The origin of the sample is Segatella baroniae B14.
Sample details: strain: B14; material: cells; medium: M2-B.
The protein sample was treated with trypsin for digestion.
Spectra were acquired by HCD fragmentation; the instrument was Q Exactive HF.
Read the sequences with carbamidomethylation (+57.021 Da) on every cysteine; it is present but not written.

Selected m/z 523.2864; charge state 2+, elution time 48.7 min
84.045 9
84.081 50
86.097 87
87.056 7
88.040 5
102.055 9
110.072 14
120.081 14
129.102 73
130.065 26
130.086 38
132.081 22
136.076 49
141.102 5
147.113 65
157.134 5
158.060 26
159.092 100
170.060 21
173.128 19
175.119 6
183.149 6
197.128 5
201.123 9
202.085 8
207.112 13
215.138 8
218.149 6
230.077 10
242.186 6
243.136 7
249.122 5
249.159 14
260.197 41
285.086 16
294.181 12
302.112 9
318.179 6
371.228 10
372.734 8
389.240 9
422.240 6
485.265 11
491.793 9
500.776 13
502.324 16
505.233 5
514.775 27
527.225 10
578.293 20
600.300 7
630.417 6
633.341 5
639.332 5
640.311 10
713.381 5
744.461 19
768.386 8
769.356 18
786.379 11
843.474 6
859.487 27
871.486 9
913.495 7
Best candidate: WDNKLELK
Estimated confidence: 0.99
Modified residues: none
Theoretical neutral mass: 1044.5604 Da
Bonds covered: 7 of 7
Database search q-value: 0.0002
Precursor neutral mass: 1044.558 Da
Stretches of unproven order: none
Assignments:
84.045 9 immonium E-H2O
84.081 50 immonium K-NH3
86.097 87 immonium L/I
87.056 7 immonium N
88.040 5 immonium D
102.055 9 immonium E
110.072 14 n/a
120.081 14 n/a
129.102 73 y(1)-H2O
130.065 26 n/a
130.086 38 y(1)-NH3
132.081 22 n/a
136.076 49 n/a
141.102 5 n/a
147.113 65 y(1)
157.134 5 n/a
158.060 26 n/a
159.092 100 immonium W
170.060 21 n/a
173.128 19 n/a
175.119 6 n/a
183.149 6 n/a
197.128 5 n/a
201.123 9 n/a
202.085 8 n/a
207.112 13 n/a
215.138 8 n/a
218.149 6 n/a
230.077 10 internal DN
242.186 6 y(2)-H2O
243.136 7 n/a
249.122 5 n/a
249.159 14 n/a
260.197 41 y(2)
285.086 16 n/a
294.181 12 n/a
302.112 9 b(2)
318.179 6 n/a
371.228 10 y(3)-H2O
372.734 8 y(6)(2+)
389.240 9 y(3)
422.240 6 n/a
485.265 11 n/a
491.793 9 n/a
500.776 13 n/a
502.324 16 y(4)
505.233 5 n/a
514.775 27 parent-NH3(2+)
527.225 10 b(4)-NH3
578.293 20 n/a
600.300 7 n/a
630.417 6 y(5)
633.341 5 n/a
639.332 5 n/a
640.311 10 b(5)-NH3
713.381 5 n/a
744.461 19 y(6)
768.386 8 n/a
769.356 18 b(6)-NH3
786.379 11 b(6)
843.474 6 n/a
859.487 27 y(7)
871.486 9 n/a
913.495 7 n/a